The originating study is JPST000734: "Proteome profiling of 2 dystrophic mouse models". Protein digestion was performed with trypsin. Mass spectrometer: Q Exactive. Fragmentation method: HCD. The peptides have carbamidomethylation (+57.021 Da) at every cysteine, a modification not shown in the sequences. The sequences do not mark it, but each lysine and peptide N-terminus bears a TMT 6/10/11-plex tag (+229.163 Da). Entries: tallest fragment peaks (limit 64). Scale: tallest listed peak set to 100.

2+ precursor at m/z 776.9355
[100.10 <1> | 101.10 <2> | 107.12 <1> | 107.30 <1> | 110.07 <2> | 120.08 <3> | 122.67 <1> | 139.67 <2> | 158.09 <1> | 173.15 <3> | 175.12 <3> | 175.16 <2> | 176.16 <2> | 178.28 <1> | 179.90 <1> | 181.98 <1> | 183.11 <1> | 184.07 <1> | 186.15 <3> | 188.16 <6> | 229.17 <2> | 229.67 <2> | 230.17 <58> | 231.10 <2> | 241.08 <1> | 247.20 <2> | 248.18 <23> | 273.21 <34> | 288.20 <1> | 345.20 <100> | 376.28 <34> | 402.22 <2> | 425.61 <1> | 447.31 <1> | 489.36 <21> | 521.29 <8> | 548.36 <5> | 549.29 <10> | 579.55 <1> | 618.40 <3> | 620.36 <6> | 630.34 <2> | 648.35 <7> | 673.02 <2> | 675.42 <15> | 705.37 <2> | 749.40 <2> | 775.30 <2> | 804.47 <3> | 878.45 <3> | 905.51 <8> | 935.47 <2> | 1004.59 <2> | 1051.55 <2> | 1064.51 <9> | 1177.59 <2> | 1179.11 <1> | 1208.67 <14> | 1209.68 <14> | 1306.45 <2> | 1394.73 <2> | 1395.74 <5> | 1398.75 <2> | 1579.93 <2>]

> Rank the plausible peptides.
#1 DGFVTEGELK	0.99

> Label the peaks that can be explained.
Imm-F 120.08
cleaved tag 230.17
TE internal 231.10
b1 345.20
y1 376.28
b2 402.22
y2 489.36
a3 521.29
b3 549.29
y3 618.40
a4 620.36
b4-H2O 630.34
b4 648.35
y4 675.42
b5 749.40
y5 804.47
b6 878.45
y6 905.51
b7 935.47
y7 1004.59
b8 1064.51
b9 1177.59
y9 1208.67
y9 13C 1209.68

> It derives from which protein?
Calumenin (Calu, Q6XLQ8), residues 85 to 94.

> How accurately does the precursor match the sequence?
Referenced to the computed m/z of 776.9348, the error is +0.9 ppm.

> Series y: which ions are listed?
y1, y2, y3, y4, y5, y6, y7 and y9.